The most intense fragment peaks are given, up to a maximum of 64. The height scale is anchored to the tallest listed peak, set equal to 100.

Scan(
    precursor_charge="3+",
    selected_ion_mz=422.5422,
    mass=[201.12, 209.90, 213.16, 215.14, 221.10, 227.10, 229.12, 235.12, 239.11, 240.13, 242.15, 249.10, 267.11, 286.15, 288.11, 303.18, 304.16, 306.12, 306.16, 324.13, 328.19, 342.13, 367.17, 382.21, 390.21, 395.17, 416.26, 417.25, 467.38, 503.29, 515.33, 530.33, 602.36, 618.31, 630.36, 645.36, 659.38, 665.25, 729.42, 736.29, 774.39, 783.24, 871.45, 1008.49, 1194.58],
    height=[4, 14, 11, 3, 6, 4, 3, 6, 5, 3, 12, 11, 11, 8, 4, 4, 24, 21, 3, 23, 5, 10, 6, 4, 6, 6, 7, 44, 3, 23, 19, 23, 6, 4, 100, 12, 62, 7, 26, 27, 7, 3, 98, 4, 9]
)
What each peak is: 286.15 -> y2-H2O | 304.16 -> y2 | 306.12 -> int(GEH-H2O) | 324.13 -> int(GEH) | 342.13 -> int(PED) | 367.17 -> a4 | 395.17 -> b4 | 417.25 -> y3 | 530.33 -> y4 | 645.36 -> y5 | 736.29 -> b7 | 774.39 -> y6 | 871.45 -> y7 | 1194.58 -> y10
Putative peptide: AGEHPEDILER
Assignment confidence: 99%
Cleavages seen: 7 of 10; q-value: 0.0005; Precursor neutral mass: 1264.605 Da

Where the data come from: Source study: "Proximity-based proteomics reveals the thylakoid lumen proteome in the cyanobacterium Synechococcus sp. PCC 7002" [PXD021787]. Species in the dataset: Synechococcus sp. and Picosynechococcus sp. PCC 7002. APEX2 proximity labelling was used to map the thylakoid lumen proteome of the cyanobacterium Synechococcus sp. PCC 7002. Biotinylated proteins from cells expressing lumen-targeted PsbU-APEX2 were compared with those from cells expressing cytoplasmic GFP-APEX2 (two independent samples each) by label-free proteomics. The sample was digested using trypsin. Instrument of acquisition: Q Exactive HF-X. Fragments with a clear isotope pattern were recalculated as singly charged ions.